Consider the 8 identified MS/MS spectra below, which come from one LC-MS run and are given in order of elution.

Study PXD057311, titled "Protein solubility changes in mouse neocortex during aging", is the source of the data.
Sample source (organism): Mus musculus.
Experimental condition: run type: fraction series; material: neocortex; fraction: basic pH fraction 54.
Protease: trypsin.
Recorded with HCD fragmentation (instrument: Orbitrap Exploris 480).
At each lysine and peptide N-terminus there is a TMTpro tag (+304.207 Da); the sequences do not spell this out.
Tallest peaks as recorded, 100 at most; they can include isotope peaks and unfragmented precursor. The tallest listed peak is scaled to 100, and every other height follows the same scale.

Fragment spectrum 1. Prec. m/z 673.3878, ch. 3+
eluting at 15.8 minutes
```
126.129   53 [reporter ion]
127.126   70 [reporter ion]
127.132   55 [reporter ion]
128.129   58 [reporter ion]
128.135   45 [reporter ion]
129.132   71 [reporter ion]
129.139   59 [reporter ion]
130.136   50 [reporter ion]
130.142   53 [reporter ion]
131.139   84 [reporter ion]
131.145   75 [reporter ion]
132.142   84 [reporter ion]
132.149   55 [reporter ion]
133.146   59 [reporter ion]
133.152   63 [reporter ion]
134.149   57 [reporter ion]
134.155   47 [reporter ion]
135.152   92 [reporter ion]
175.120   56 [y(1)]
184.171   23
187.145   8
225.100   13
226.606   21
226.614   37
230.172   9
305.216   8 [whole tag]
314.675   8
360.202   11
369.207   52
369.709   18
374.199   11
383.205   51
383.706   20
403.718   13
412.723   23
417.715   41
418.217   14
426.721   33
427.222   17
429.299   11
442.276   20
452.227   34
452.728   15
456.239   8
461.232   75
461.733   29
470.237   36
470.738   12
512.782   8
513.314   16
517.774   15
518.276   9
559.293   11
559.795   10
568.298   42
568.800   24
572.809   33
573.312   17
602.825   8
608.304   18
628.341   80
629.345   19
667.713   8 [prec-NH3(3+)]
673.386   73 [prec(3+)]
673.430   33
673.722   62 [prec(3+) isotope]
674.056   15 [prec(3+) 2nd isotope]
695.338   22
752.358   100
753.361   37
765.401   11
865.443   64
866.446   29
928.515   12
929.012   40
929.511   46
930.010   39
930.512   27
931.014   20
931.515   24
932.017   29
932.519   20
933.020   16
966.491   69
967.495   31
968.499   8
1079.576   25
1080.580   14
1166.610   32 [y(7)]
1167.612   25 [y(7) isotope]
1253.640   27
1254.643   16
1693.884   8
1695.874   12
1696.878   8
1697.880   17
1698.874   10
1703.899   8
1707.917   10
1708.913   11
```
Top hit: DKEEGKEDR (0.90)
Modifications: only the fixed ones
Chemical formula: C67[13C]21H147N17[15N]6O29
Precursor mass error: +7.6 ppm
Backbone bonds with an ion: 2 of 8
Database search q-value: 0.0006
Apparently also in the isolation window: HADHSSLTLGSGSSTTR (3+, m/z 673.35): 513.314 is b(2) | 608.304 is y(6) | 628.341 is b(3) | 695.338 is y(7) | 752.358 is y(8) | 765.401 is b(4) | 865.443 is y(9) | 966.491 is y(10) | 1079.576 is y(11) | 1253.640 is y(13)

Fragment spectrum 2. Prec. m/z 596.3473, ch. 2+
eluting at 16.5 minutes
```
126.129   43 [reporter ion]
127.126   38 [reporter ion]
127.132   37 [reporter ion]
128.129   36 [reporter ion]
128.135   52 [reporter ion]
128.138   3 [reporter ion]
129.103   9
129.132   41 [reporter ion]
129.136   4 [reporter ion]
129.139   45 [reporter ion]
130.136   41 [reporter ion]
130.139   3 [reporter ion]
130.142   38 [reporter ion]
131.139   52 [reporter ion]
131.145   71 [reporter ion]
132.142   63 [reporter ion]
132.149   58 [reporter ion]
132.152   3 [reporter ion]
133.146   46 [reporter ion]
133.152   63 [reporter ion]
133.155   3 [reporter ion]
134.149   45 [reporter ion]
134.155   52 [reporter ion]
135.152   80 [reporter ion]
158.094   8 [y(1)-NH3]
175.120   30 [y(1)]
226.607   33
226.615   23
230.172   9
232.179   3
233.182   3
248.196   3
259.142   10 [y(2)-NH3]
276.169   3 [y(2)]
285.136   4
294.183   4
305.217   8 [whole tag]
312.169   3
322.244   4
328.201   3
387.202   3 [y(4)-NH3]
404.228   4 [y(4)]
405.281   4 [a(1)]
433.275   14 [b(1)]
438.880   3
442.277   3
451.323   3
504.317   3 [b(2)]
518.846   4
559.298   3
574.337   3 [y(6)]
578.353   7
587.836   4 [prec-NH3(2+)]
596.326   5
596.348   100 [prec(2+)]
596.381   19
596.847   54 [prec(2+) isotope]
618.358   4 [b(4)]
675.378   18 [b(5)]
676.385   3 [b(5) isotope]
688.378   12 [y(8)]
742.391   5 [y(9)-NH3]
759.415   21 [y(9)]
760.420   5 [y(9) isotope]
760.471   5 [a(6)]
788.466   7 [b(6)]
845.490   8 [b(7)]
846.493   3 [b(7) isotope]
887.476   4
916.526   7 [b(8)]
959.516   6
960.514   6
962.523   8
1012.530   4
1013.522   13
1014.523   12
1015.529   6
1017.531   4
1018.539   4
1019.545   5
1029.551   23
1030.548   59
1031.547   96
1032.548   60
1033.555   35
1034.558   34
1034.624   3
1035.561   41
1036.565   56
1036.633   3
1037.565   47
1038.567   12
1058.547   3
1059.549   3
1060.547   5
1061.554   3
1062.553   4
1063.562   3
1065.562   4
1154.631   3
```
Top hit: QAGGGLGATR (0.99)
Modifications: only the fixed ones
Chemical formula: C43[13C]7H87N15[15N]2O16
Precursor mass error: +9.1 ppm
Backbone bonds with an ion: 8 of 9
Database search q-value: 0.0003

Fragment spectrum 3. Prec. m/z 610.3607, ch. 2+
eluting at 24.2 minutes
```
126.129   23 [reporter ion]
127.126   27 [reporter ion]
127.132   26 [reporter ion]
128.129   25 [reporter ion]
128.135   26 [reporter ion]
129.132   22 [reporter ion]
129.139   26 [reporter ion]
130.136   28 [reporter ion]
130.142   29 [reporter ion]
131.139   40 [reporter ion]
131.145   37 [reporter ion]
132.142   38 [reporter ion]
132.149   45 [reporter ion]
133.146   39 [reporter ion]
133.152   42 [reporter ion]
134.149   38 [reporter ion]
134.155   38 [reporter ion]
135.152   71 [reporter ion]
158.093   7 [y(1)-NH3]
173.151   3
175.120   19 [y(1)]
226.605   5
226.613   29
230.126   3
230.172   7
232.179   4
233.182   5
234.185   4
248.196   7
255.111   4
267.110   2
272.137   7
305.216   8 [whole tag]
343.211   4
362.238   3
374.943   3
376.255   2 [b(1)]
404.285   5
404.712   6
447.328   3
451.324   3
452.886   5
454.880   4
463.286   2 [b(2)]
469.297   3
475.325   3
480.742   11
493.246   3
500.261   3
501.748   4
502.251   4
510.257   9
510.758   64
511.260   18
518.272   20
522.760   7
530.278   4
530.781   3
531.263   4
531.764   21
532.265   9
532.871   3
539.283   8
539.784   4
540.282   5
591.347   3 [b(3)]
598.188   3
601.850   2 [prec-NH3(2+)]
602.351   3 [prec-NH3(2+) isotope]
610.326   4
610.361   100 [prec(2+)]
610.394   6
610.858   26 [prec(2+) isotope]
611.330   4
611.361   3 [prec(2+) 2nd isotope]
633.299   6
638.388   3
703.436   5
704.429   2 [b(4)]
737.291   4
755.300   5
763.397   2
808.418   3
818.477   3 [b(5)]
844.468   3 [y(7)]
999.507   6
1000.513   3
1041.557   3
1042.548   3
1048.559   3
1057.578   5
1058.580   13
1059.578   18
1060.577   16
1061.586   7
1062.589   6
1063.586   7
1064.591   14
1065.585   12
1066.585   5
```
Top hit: ASQINQVR (0.90)
Modifications: only the fixed ones
Chemical formula: C45[13C]7H91N15[15N]2O16
Precursor mass error: +5.2 ppm
Backbone bonds with an ion: 6 of 7
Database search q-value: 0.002

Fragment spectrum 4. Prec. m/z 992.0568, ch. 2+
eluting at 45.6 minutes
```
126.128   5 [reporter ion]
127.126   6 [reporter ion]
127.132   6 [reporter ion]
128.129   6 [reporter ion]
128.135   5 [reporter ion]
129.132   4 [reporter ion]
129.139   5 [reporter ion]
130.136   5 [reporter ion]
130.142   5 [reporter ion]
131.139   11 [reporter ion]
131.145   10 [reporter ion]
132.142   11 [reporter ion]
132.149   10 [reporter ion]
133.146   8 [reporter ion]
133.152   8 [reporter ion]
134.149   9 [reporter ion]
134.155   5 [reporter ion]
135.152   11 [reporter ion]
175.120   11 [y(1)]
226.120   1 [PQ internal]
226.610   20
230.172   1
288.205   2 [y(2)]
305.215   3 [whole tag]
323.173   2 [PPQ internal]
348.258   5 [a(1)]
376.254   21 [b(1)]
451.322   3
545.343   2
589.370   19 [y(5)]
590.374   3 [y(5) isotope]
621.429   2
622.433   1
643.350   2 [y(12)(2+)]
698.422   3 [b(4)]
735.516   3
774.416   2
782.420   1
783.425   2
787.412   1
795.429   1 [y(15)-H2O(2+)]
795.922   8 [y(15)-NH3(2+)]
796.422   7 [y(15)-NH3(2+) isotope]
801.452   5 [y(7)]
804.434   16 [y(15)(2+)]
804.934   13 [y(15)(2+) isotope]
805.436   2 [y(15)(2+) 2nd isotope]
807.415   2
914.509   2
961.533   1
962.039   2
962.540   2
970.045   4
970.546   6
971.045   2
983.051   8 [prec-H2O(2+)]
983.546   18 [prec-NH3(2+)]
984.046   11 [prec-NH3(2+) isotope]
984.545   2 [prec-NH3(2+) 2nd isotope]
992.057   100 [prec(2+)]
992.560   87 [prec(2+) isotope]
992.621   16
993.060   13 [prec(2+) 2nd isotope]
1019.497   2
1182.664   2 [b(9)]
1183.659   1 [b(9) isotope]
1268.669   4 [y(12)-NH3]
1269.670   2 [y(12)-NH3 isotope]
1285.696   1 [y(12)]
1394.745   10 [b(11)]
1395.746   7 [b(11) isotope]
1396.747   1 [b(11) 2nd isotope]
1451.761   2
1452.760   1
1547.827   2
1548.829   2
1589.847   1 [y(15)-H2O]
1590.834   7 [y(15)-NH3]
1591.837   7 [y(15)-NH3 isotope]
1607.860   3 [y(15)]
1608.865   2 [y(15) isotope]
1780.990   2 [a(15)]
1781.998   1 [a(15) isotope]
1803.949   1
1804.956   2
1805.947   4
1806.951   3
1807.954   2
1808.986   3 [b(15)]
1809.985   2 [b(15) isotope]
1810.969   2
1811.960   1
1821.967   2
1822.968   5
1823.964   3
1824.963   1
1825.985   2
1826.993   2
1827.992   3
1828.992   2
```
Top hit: APPQPSGSRPDTVTLR (0.90)
Modifications: only the fixed ones
Chemical formula: C79[13C]7H144N24[15N]2O27
Precursor mass error: +6.1 ppm
Backbone bonds with an ion: 6 of 15
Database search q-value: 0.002

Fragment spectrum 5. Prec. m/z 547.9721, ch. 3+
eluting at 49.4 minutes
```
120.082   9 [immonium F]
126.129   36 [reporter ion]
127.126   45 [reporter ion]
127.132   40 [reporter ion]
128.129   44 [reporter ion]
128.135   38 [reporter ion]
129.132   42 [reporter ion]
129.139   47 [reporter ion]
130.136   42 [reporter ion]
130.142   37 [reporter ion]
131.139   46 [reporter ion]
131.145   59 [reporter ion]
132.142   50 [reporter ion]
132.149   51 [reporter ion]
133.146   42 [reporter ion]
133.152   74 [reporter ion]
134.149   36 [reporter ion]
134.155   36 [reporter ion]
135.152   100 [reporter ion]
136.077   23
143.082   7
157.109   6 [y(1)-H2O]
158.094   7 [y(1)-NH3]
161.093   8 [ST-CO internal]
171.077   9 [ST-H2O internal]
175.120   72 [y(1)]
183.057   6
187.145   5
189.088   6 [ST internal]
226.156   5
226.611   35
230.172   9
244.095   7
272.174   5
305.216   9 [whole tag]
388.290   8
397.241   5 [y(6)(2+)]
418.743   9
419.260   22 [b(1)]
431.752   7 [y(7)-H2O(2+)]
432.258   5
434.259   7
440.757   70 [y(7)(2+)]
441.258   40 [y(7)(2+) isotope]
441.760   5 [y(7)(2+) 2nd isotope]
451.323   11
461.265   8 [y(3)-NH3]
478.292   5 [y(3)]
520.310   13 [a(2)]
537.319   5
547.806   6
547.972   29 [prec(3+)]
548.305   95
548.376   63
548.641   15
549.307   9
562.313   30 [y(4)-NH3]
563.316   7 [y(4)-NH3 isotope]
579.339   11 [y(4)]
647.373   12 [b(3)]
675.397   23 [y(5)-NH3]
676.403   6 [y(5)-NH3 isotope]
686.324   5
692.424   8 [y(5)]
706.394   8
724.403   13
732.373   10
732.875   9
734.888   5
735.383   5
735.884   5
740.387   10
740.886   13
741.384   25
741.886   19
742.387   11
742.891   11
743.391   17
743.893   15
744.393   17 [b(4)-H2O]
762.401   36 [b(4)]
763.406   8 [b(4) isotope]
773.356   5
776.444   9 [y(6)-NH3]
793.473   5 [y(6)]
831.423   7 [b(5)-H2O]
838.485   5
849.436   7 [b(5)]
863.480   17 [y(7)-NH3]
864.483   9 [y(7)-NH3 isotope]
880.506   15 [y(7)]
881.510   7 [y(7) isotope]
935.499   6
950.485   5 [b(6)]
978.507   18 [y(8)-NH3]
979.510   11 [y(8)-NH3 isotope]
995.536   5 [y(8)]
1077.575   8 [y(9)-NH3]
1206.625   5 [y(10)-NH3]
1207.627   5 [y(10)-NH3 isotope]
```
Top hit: NEVDSTLTFRR (0.99)
Modifications: only the fixed ones
Chemical formula: C64[13C]7H117N19[15N]2O23
Precursor mass error: +8.4 ppm
Backbone bonds with an ion: 8 of 10
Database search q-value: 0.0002

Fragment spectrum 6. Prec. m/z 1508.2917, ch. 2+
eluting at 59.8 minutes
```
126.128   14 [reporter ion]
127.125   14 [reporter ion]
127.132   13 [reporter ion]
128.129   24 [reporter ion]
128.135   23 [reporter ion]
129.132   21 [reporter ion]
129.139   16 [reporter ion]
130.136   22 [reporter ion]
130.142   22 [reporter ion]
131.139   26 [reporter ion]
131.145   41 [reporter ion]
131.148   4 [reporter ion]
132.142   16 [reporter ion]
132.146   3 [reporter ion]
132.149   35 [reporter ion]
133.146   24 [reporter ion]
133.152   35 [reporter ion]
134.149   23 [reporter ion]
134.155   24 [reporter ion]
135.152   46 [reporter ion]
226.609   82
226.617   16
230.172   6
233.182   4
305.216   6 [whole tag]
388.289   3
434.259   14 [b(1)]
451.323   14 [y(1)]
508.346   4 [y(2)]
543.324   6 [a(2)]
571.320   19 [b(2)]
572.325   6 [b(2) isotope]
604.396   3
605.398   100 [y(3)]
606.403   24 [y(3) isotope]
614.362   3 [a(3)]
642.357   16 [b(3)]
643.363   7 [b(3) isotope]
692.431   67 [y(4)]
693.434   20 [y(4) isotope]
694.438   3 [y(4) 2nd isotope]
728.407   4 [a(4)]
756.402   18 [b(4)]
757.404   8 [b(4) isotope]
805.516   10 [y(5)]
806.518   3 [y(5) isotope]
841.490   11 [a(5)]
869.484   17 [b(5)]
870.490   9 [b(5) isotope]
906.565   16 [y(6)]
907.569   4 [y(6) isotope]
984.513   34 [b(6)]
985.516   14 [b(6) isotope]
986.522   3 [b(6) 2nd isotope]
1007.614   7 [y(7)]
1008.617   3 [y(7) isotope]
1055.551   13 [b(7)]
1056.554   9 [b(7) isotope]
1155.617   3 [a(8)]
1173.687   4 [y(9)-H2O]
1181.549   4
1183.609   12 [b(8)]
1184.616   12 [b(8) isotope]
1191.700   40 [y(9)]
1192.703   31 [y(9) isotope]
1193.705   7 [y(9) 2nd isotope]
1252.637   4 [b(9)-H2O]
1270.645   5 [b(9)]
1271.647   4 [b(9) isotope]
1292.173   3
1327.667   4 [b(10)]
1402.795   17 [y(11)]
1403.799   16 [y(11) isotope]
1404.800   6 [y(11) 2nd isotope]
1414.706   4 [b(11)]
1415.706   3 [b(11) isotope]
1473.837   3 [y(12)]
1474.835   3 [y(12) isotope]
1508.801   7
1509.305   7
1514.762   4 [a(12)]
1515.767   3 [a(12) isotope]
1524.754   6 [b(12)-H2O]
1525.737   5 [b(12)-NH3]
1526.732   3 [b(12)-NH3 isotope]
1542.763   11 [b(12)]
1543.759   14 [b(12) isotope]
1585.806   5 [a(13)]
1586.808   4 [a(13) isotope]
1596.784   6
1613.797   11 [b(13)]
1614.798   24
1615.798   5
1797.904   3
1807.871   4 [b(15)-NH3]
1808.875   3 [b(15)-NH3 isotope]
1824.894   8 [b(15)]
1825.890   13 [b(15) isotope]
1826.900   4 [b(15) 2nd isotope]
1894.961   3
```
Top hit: EHANIDAQSGSQAPNPSTTISPGK (0.99)
Modifications: only the fixed ones
Chemical formula: C115[13C]14H209N33[15N]4O45
Precursor mass error: +4.4 ppm
Backbone bonds with an ion: 21 of 23
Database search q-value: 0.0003

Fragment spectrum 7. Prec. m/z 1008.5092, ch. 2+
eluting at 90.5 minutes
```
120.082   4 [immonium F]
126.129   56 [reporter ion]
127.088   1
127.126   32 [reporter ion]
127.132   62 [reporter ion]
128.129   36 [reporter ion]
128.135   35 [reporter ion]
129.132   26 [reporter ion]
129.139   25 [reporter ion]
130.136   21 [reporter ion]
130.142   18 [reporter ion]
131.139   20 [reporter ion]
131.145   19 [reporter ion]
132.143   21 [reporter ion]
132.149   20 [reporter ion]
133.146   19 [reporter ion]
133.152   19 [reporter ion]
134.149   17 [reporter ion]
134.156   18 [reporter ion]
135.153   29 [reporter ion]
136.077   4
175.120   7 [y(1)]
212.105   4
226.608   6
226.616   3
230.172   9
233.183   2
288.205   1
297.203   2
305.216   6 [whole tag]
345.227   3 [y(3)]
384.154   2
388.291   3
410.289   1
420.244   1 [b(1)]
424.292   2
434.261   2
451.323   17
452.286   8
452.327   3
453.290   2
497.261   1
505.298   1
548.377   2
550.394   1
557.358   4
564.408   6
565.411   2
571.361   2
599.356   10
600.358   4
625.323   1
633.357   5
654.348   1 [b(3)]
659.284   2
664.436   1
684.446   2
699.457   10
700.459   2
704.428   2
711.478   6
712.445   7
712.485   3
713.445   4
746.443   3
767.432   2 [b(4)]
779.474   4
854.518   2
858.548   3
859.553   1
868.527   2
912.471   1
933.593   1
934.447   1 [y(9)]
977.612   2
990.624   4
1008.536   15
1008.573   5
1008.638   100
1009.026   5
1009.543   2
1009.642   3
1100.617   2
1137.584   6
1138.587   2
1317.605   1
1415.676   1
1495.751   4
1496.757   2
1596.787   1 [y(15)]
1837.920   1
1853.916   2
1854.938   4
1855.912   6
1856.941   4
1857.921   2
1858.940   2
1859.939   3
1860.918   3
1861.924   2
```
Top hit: DSFIVSEGANTMDIGR (0.90)
Modifications: only the fixed ones
Chemical formula: C79[13C]7H139N21[15N]2O30S
Precursor mass error: +4.2 ppm
Backbone bonds with an ion: 6 of 15
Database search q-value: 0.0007

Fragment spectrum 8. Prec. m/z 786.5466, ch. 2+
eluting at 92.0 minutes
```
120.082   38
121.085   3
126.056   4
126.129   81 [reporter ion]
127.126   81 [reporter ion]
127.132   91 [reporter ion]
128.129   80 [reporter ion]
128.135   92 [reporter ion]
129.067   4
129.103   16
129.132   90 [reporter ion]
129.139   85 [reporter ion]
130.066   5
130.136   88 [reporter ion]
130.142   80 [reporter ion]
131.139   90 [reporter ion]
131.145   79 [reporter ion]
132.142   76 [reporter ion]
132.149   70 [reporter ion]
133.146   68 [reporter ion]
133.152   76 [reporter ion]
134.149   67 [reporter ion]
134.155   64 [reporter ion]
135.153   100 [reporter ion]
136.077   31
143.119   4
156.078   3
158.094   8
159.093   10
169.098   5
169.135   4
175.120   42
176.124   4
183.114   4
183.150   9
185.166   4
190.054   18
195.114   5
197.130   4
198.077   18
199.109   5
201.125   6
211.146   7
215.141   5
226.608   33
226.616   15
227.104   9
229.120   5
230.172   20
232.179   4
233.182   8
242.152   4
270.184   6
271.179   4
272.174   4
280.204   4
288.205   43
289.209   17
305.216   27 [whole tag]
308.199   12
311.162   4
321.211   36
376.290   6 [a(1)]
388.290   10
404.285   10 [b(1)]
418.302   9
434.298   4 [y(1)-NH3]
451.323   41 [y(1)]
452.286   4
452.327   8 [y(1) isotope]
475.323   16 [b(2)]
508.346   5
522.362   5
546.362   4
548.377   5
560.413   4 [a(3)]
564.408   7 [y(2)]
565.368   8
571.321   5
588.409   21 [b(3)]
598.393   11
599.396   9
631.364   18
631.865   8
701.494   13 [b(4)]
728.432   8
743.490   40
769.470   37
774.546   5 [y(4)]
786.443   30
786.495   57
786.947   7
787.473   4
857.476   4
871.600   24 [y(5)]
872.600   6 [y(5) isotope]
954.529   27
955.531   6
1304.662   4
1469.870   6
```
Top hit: VALLPPILK (0.99)
Modifications: only the fixed ones
Chemical formula: C64[13C]14H136N12[15N]4O16
Precursor mass error: +7.3 ppm
Backbone bonds with an ion: 7 of 8
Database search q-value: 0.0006